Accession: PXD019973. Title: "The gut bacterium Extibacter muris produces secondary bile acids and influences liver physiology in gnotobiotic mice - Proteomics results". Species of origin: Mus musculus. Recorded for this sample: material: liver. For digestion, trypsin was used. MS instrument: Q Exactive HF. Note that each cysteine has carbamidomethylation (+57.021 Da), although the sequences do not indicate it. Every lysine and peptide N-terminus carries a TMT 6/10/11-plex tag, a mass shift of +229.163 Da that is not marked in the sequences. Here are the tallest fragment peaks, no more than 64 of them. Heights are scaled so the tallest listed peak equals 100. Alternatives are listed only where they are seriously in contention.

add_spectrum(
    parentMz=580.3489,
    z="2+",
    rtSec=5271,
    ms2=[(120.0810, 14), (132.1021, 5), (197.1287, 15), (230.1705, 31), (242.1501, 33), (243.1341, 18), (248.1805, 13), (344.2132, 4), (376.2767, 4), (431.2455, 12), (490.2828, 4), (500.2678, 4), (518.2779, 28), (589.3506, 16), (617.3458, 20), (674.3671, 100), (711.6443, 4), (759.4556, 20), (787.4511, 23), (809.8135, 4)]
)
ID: NSSVGLIQL
Probability correct: 99%
Modifications: only the fixed ones
Calculated mass: 1158.6811 Da
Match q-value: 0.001
Measured neutral mass: 1158.683 Da
Peptide ends: one end was not made by the enzyme
Assignments: 132.1021 (y1), 230.1705 (tag ion), 242.1501 (y2-H2O), 243.1341 (y2-NH3), 344.2132 (b1), 431.2455 (b2), 490.2828 (a3), 500.2678 (b3-H2O), 518.2779 (b3), 589.3506 (a4), 617.3458 (b4), 674.3671 (b5), 759.4556 (a6), 787.4511 (b6)